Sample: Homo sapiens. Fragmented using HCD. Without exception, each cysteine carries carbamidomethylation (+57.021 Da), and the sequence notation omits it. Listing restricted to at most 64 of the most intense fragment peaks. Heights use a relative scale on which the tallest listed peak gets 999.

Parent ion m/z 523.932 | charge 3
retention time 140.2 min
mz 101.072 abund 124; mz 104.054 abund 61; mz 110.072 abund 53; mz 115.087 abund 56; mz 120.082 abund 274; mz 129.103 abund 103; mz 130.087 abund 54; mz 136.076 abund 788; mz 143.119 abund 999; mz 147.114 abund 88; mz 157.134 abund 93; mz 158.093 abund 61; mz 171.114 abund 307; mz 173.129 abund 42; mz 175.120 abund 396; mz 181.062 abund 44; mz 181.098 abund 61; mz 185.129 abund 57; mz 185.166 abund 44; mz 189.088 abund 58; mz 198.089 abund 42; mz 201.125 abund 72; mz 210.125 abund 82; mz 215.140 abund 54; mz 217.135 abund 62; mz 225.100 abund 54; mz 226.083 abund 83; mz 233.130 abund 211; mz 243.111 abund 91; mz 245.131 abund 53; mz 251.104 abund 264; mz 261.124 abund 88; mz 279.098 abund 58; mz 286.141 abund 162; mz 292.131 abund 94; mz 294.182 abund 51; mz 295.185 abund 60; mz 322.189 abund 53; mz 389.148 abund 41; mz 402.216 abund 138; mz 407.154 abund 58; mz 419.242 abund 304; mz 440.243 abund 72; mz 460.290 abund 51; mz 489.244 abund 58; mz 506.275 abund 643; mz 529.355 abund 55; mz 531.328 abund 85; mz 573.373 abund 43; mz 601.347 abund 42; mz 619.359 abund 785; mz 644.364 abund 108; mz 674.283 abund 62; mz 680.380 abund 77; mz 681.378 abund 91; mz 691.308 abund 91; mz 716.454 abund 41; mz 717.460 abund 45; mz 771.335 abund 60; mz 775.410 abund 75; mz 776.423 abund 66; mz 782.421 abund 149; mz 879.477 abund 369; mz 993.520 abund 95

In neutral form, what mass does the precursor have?
Applying (m/z − 1.00728) × 3 yields 1568.774 Da.

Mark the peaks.
imm. Q 101.072, imm. F 120.082, imm. Y 136.076, a2 143.119, y1-NH3 158.093, b2 171.114, internal-LS-CO 173.129, y1 175.120, internal-LS 201.125, y3++ 210.125, internal-PY-CO 233.130, internal-QN 243.111, y4-NH3++ 245.131, internal-DY-CO 251.104, internal-PY 261.124, internal-DY 279.098, b3 286.141, internal-YQ 292.131, y2 322.189, y3-NH3 402.216, y3 419.242, y7++ 440.243, y4-NH3 489.244, y4 506.275, y5-H2O 601.347, y5 619.359, b6-NH3 674.283, b6 691.308, b7-NH3 771.335, y6 782.421, y7 879.477, y8 993.520

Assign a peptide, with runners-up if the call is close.
* GLDYQNPYLSPFR | high, 99%